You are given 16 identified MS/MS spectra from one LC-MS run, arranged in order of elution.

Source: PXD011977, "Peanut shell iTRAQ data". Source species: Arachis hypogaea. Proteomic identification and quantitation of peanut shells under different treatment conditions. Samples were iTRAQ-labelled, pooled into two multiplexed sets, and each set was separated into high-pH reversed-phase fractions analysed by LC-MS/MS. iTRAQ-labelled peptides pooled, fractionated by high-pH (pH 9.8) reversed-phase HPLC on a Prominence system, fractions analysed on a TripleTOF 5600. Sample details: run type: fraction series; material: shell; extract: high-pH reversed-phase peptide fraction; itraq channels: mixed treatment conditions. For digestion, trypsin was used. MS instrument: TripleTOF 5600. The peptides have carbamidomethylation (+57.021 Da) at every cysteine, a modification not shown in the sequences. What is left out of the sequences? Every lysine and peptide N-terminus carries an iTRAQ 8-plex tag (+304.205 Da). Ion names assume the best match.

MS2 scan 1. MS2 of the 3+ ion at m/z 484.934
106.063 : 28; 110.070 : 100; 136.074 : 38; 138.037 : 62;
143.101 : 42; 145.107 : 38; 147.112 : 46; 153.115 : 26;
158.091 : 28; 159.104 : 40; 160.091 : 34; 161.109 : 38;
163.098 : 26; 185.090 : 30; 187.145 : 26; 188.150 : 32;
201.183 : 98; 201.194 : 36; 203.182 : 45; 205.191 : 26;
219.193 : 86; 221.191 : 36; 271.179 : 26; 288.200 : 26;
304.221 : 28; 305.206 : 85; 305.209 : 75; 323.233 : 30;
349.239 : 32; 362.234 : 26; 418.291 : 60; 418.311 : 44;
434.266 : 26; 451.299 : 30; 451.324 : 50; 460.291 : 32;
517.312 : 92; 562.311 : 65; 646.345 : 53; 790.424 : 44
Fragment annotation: y5+ at 517.31, intact tag at 305.21, b1+ at 418.29, y6+ at 646.35, y4+ at 460.29, y1-NH3+ at 158.09, y2-NH3+ at 271.18, y2+ at 288.20
Candidate peptides:
1) LSGTGSEGATIR	0.90

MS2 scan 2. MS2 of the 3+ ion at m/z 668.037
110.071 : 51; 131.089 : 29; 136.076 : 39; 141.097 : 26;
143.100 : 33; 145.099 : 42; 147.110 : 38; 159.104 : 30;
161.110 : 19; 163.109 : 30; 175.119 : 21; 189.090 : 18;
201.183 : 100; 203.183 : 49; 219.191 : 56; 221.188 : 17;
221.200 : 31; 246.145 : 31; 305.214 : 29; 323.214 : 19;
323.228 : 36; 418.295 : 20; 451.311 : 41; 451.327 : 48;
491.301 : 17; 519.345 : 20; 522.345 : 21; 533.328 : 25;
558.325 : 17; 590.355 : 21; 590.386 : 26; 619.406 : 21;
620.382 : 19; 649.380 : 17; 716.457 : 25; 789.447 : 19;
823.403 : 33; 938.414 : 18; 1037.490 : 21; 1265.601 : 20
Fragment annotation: immonium Y at 136.08, y6+ at 823.40, intact tag at 305.21, b5++ at 590.36, y1+ at 175.12, y8+ at 1037.49, y10+ at 1265.60, y7+ at 938.41
Candidate peptides:
1) KIDVDLEEYNR	0.90

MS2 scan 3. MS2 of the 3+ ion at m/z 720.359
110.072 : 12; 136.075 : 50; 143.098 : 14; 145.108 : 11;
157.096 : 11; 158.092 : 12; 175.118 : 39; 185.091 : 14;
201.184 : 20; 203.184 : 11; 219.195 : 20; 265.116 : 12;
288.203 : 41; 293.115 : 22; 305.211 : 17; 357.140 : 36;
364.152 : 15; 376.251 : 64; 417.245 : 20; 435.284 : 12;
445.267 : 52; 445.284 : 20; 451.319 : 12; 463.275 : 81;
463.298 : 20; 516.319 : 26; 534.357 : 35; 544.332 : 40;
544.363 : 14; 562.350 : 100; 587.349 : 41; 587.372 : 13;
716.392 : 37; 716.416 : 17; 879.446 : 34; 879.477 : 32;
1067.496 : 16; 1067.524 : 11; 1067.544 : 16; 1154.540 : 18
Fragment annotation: b3+ at 562.35, b2+ at 463.28, b1+ at 376.25, b2-H2O+ at 445.27, immonium Y at 136.08, y5+ at 587.35, y2+ at 288.20, b3-H2O+ at 544.33, y1+ at 175.12, y6+ at 716.39, PSGD internal at 357.14, a3+ at 534.36, y7+ at 879.45, y4+ at 516.32, YE internal at 293.12, y3+ at 417.25, y10+ at 1154.54, intact tag at 305.21, YEA internal at 364.15, PS internal at 185.09, y1-NH3+ at 158.09, a2+ at 435.28, YE-CO internal at 265.12, y9+ at 1067.52, PS-CO internal at 157.10
Candidate peptides:
1) ASVPSGDSSGMYEAVELR	0.99

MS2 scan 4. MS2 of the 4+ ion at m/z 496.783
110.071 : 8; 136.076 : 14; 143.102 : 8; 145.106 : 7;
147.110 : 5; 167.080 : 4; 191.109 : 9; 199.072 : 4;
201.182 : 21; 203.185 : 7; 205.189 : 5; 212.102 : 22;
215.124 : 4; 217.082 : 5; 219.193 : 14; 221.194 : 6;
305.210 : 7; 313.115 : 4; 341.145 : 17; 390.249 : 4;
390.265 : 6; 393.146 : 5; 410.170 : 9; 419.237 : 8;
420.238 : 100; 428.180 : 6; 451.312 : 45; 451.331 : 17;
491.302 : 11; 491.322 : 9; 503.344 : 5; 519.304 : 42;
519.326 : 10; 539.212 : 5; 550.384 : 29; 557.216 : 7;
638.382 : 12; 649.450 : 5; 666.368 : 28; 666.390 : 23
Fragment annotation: b1+ at 420.24, y1+ at 451.31, b2+ at 519.30, y2+ at 550.38, b3+ at 666.37, PN internal at 212.10, PNE internal at 341.15, a3+ at 638.38, a2+ at 491.32, intact tag at 305.21, PNESE internal at 557.22, y3+ at 649.45, ES internal at 217.08, ES-H2O internal at 199.07
Candidate peptides:
1) DVFPNESEIVVK	0.99

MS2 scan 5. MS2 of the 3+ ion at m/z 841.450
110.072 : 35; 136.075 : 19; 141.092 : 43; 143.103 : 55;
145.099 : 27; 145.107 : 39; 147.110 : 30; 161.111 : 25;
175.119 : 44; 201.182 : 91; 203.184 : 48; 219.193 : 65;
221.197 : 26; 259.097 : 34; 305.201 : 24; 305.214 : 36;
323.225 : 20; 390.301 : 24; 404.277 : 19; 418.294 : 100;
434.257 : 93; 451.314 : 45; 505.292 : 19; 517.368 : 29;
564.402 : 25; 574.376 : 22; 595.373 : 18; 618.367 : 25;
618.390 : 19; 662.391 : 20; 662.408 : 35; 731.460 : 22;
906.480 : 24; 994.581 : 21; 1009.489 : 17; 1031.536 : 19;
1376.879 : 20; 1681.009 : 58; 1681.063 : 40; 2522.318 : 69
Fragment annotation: b1+ at 434.26, y1+ at 451.31, intact tag at 305.21, immonium H at 110.07, y3-NH3+ at 662.41, y2+ at 564.40, b3+ at 618.37, b4+ at 731.46, b2+ at 505.29
Candidate peptides:
1) EALLANNFSQDAHQDIK	0.90

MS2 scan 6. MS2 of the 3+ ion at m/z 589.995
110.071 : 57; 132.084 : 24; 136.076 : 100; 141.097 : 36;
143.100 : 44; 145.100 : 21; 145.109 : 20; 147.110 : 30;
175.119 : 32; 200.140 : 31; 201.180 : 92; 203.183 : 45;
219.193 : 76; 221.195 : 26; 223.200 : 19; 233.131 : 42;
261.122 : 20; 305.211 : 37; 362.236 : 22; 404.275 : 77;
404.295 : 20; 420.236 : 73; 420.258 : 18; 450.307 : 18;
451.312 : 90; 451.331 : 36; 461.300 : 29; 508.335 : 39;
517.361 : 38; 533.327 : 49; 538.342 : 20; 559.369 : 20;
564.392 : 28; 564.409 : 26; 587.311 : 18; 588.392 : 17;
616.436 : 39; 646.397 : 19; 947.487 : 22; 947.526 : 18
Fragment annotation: y1+ at 451.31, b1+ at 420.24, b2+ at 533.33, intact tag at 305.21, b5+ at 947.53
Candidate peptides:
1) DLWDLPDGTK	0.90

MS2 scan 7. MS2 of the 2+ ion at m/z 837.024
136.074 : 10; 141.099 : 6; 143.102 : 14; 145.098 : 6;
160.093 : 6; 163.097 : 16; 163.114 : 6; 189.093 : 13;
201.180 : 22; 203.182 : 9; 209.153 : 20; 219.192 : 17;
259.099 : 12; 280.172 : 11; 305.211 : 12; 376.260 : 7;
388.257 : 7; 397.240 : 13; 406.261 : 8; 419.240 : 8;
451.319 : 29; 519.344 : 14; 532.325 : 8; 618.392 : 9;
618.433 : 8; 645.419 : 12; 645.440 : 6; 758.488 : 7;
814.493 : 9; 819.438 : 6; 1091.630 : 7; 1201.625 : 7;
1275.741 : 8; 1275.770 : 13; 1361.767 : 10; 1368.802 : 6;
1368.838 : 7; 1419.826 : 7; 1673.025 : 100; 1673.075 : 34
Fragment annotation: y1+ at 451.32, b2+ at 519.34, intact tag at 305.21, immonium Y at 136.07, y4+ at 814.49, b1+ at 406.26, b7-H2O+ at 1091.63
Candidate peptides:
1) TLVLQYSIK	0.90

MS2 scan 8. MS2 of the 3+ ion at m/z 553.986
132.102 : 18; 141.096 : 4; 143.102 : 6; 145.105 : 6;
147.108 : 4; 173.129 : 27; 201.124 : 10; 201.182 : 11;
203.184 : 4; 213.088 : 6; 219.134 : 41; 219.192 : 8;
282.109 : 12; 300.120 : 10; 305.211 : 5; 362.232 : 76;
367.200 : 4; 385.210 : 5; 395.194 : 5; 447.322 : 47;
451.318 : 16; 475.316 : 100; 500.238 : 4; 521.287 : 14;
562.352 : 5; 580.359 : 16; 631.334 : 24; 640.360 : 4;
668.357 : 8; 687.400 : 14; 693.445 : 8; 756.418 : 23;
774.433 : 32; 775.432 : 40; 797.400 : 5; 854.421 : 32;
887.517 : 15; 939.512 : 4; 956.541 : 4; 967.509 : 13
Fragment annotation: b5+ at 854.42, y1+ at 451.32, y2+ at 580.36, b2+ at 521.29, b6+ at 967.51, y3+ at 693.45, b3+ at 668.36, intact tag at 305.21, y2-H2O+ at 562.35, b4+ at 797.40, a6+ at 939.51, a3+ at 640.36
Candidate peptides:
1) SEFEGLLEK	0.99

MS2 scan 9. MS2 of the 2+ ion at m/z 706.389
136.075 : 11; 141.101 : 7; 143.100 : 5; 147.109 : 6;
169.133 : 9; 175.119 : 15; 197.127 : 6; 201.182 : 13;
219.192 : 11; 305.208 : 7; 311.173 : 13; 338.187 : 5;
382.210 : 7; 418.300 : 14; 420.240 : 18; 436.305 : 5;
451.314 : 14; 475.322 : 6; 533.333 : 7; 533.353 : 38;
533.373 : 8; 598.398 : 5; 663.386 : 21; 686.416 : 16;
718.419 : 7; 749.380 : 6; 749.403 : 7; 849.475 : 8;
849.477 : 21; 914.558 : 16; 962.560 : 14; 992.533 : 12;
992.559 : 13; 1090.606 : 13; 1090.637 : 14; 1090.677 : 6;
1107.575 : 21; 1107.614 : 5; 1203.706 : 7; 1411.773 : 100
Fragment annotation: precursor+ at 1411.77, y5+ at 663.39, b1+ at 420.24, y1+ at 175.12, b7-H2O+ at 1090.61, y8+ at 992.53, b4+ at 749.40
Candidate peptides:
1) DTIDLFVER	0.90

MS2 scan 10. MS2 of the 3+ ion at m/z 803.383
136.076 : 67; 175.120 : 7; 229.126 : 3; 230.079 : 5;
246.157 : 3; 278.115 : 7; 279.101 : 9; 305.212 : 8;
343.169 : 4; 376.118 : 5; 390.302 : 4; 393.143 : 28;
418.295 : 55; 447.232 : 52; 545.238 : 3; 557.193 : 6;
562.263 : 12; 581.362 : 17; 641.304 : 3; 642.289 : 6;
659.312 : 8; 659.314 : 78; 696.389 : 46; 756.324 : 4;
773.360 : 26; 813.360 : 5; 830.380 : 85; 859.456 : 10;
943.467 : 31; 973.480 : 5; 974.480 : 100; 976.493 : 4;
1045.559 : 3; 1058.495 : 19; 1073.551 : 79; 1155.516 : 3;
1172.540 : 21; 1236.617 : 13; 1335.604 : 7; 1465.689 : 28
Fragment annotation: b5+ at 974.48, y8+ at 830.38, b6+ at 1073.55, immonium Y at 136.08, b1+ at 418.30, y4+ at 447.23, b3+ at 696.39, y9+ at 943.47, b9+ at 1465.69, YND internal at 393.14, y7+ at 773.36, y11+ at 1172.54, y10+ at 1058.50, b2+ at 581.36, b7+ at 1236.62, y5+ at 562.26, b4+ at 859.46, YD internal at 279.10, y6+ at 659.31, intact tag at 305.21, y1+ at 175.12, y12+ at 1335.60, YN internal at 278.12, y6-NH3+ at 642.29, YDYD internal at 557.19, y8-NH3+ at 813.36, ND internal at 230.08, y7-NH3+ at 756.32, y3-NH3+ at 343.17, a1+ at 390.30, y11-NH3+ at 1155.52, a6+ at 1045.56, y5-NH3+ at 545.24, y2+ at 246.16, y6-H2O+ at 641.30, y2-NH3+ at 229.13
Candidate peptides:
1) IYDYDVYNDLGNPDSNAR	0.99

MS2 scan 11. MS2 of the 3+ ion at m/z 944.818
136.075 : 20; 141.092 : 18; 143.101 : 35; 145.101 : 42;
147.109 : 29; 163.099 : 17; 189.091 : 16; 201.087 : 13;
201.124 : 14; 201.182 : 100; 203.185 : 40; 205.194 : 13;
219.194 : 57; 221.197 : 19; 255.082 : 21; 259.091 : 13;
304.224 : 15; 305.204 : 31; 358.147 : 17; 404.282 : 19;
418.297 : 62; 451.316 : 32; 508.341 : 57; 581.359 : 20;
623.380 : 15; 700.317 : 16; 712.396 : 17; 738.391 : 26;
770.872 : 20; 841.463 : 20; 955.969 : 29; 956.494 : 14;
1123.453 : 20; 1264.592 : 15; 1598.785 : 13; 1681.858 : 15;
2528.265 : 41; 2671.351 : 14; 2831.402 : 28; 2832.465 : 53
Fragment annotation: b1+ at 418.30, y2+ at 508.34, y1+ at 451.32, b14++ at 955.97, y4+ at 738.39, b2+ at 581.36, immonium Y at 136.08, b10++ at 770.87, b3+ at 712.40
Candidate peptides:
1) LYMEARPMEDGLAEAIDDGK	0.90

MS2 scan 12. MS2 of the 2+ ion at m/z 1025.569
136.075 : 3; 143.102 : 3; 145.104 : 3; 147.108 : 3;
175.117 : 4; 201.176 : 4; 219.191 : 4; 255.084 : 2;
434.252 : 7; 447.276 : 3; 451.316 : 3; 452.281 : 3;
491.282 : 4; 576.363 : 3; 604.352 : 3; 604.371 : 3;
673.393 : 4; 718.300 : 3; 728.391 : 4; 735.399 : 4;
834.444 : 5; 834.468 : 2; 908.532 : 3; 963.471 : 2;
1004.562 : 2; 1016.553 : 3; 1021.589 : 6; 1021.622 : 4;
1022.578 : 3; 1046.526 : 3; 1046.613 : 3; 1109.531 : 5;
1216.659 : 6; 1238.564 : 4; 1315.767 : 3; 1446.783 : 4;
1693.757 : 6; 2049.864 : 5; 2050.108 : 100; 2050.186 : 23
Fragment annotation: precursor+ at 2050.11, b1+ at 434.25, y13+ at 1216.66, b2+ at 491.28, y1+ at 175.12, b4+ at 735.40, y15+ at 1446.78, b3+ at 604.35, a3+ at 576.36, precursor-H2O++ at 1016.55, b5+ at 834.47, b7+ at 1004.56
Candidate peptides:
1) EGLMVGISSGANTVAALR	0.90

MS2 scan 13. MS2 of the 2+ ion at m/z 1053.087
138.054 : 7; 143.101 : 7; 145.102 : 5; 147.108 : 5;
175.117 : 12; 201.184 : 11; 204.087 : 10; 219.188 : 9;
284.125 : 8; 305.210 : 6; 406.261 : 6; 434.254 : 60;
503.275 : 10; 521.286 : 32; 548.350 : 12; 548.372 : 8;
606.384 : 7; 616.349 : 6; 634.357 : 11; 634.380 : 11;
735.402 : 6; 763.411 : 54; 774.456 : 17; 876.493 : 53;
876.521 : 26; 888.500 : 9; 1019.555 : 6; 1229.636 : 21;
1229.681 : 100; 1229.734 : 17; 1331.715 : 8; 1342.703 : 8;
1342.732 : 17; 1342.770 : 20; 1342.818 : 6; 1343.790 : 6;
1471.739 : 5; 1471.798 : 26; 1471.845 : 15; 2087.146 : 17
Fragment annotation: y10+ at 1229.68, b1+ at 434.25, b4+ at 763.41, b5+ at 876.49, b2+ at 521.29, y12+ at 1471.80, y11+ at 1342.77, y6+ at 774.46, y4+ at 548.35, y1+ at 175.12, b3+ at 634.38, b2-H2O+ at 503.28, y7+ at 888.50, b9+ at 1331.72, a3+ at 606.38, intact tag at 305.21, b3-H2O+ at 616.35, a1+ at 406.26
Candidate peptides:
1) ESIELPLMNPELFLR	0.99

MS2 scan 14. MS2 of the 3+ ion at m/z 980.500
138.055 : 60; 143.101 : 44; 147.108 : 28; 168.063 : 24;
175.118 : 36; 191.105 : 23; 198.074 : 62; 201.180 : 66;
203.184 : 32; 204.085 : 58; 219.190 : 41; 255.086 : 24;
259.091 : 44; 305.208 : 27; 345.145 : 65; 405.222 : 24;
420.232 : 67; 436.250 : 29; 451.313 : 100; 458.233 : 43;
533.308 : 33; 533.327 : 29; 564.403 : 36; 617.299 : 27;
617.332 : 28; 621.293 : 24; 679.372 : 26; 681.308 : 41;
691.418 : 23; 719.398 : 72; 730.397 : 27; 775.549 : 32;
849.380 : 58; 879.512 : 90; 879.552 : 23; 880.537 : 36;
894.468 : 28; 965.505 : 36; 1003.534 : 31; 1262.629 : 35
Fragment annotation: b3+ at 719.40, b1+ at 420.23, y5+ at 681.31, y1+ at 175.12, b8+ at 1262.63, b2+ at 533.33, y3-CH4SO+ at 405.22, a3+ at 691.42
Candidate peptides:
1) DIWPSTEEIAQAVQSSVLPDM(ox)FR	0.90

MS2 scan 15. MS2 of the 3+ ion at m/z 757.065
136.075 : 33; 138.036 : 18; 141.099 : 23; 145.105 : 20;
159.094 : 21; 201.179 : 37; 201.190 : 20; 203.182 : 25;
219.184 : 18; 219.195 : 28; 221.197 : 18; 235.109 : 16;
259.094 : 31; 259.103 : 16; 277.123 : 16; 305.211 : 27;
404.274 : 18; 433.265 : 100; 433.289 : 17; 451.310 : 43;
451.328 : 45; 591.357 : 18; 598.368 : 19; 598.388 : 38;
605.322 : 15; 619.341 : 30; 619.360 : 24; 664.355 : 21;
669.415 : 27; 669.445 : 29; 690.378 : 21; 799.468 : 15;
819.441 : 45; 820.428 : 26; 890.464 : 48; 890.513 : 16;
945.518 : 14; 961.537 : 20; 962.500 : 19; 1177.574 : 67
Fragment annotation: b1+ at 433.27, b8+ at 1177.57, b5+ at 890.46, b4+ at 819.44, y1+ at 451.31, y2+ at 598.39, b2+ at 619.34, y3+ at 669.42, immonium W at 159.09, b3+ at 690.38, a2+ at 591.36, y5+ at 945.52
Candidate peptides:
1) QWAEAATDFFEAFK	0.99

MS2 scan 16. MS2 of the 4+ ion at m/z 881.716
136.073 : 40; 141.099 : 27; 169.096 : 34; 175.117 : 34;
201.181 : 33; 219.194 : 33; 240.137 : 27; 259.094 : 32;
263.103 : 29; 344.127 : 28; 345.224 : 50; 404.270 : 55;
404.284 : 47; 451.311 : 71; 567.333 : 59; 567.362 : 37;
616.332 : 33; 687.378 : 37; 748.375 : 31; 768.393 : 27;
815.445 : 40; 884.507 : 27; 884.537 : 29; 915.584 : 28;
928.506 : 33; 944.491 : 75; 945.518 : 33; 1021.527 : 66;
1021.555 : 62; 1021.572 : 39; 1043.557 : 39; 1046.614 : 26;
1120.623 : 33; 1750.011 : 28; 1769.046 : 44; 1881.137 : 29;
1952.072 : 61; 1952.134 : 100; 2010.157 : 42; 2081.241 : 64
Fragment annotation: b6+ at 1021.56, y3+ at 345.22, b1+ at 404.28, immonium Y at 136.07, y8+ at 815.45, y7+ at 687.38, y1+ at 175.12, y9+ at 928.51, b7+ at 1120.62, y6+ at 616.33
Candidate peptides:
1) VYPELDVVGGNVVTMYQAENLIQAGVDGLR	0.90